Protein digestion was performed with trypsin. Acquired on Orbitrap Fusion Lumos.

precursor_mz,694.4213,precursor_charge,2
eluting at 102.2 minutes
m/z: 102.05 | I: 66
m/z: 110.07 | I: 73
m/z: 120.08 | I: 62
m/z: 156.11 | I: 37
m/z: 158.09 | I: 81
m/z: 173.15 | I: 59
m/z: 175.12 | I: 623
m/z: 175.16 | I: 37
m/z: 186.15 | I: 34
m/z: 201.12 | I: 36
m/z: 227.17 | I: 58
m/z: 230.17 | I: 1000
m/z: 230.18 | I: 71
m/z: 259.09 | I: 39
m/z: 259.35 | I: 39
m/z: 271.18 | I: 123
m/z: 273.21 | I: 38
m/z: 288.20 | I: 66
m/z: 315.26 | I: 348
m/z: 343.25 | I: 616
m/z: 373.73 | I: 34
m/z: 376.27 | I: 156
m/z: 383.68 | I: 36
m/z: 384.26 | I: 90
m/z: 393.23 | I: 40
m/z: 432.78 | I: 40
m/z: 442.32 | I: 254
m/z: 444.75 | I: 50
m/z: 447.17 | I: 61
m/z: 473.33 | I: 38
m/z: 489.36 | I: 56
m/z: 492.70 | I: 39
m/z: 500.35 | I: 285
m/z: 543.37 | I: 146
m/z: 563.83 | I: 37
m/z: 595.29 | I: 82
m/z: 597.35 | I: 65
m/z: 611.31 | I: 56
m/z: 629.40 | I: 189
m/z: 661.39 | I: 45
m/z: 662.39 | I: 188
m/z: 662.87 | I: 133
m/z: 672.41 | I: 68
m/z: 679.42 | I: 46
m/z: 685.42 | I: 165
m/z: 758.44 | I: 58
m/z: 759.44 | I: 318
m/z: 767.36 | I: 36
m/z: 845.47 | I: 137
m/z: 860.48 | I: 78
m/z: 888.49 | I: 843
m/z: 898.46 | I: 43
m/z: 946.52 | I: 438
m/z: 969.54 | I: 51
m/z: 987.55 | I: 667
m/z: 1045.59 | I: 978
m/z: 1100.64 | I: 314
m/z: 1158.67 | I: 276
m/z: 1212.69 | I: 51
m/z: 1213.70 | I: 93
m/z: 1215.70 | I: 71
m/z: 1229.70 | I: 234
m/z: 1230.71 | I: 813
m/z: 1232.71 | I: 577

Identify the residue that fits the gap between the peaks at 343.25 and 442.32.
The two peaks differ by 99.07; this matches valine (V), residue mass 99.07.

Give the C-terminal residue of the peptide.
Arginine (R).

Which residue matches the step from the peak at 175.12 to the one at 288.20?
The gap amounts to 113.08; the matching residue is leucine or isoleucine (L/I) at residue mass 113.08.

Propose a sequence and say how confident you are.
(tmt)-IVTSEEVILR (high, 99%)

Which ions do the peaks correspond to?
mz,ion
175.12,y1
288.20,y2
500.35,y4
629.40,y5
758.44,y6
845.47,y7
946.52,y8
1045.59,y9
343.25,b1
442.32,b2
543.37,b3
759.44,b5
888.49,b6
987.55,b7
1100.64,b8
158.09,y1-NH3
271.18,y2-NH3
384.26,y3-NH3
969.54,b7-H2O
315.26,a1
685.42,prec-H2O 2+
201.12,internal VT
227.17,internal IL
259.09,internal EE
447.17,internal TSEE
102.05,imm(E)
230.17,whole tag

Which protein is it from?
Ig-like domain-containing protein (NPTN, A0ABI8A4P9), residues 150 to 159.

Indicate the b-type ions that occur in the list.
b1, b2, b3, b5, b6, b7 and b8.

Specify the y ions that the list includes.
y1, y2, y4, y5, y6, y7, y8 and y9.